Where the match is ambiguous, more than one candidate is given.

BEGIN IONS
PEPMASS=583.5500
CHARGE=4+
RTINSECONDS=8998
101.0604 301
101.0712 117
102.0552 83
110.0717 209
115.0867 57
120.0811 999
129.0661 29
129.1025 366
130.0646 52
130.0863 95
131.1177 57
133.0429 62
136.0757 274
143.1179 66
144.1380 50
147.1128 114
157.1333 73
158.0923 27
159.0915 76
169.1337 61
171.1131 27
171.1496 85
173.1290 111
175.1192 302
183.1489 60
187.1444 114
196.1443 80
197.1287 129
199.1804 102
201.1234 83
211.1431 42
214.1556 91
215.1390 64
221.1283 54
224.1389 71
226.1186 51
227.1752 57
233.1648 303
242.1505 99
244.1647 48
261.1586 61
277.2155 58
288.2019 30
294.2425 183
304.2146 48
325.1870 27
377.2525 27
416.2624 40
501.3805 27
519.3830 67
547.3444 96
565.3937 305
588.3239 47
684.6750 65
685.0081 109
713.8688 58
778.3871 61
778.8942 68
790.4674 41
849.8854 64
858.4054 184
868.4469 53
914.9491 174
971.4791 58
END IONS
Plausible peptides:
1. FLQLLC(+57.02)ENHNRDLQNFLR isolated at M+1 (85%)
2. FLQ(+0.98)LLC(+57.02)ENHNRDLQNFLR (5%)
The extra dalton could be deamidation or an isotope peak.
Modifications: carbamidomethylation on C6 | Chemical formula: C102H160N32O29S | Calculated mass: 2329.1750 Da | Bonds covered: 10 of 17 | Neutral mass: 2330.171 Da (M+1 peak) | Order not shown by the fragments: F1-L2, N8-H9, N10-D12, L13-F16
Fragment matches for the first candidate: {"Imm-Q": 101.0712, "Imm-E": 102.0552, "Imm-H": 110.0717, "Imm-F": 120.0811, "Imm-C(cam)": 133.0429, "y1-NH3": 158.0923, "y1": 175.1192, "a2": 233.1648, "b2": 261.1586, "y2": 288.2019, "y9(2+)": 588.3239, "y11(2+)": 713.8688, "y12(2+)": 778.3871, "y12(2+) 13C": 778.8942, "y6": 790.4674, "y13-NH3(2+)": 849.8854, "y13(2+)": 858.4054, "y14(2+)": 914.9491, "y15(2+)": 971.4791}

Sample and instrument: The sample was sourced from Homo sapiens. Sample details: material: peripheral blood mononuclear cells; treatment: untreated control; extract: nuclear proteins; method: Q Exactive LC-MS/MS. The proteins had been digested by trypsin. Peptide fragmentation: HCD.